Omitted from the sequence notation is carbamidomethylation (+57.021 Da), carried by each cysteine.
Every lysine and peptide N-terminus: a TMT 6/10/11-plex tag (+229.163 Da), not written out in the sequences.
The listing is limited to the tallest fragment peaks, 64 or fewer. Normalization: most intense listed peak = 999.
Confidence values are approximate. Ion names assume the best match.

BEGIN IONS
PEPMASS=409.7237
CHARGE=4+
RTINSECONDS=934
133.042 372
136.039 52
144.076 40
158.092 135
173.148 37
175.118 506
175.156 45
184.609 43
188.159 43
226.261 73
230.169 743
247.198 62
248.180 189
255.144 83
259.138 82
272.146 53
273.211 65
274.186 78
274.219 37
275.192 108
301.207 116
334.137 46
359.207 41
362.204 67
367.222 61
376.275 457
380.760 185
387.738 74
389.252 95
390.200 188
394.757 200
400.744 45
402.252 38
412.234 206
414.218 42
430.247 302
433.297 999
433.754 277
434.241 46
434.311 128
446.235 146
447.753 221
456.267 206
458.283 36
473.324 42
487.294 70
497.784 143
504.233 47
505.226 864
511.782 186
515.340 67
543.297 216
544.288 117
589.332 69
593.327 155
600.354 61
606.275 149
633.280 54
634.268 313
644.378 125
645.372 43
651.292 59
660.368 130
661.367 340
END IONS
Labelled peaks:
mz,ion
175.118,y1
446.235,y4
272.146,y5++
412.234,b6++
447.753,b7++
511.782,b8++
158.092,y1-NH3
255.144,y2-NH3
230.169,whole tag
Interpretation: RPEGPGAQAPSSPR
Posterior probability: 0.99
PTMs: only the fixed ones
Molecular formula: C66[13C]4H115N22[15N]O22
Precursor mass error: -2.1 ppm
Cleavages seen: 6 of 13
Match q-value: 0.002
Residues the ladder does not order: R1-G6, S11-P13

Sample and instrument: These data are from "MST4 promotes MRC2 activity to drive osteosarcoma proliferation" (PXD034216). Sample organism: Homo sapiens. The sample: strain: SaOS-2; material: osteosarcoma cells; tmt mix: MST4 overexpression and empty vector control, three replicates each. Peptides were generated by digestion with trypsin. Setup: Orbitrap Fusion, HCD.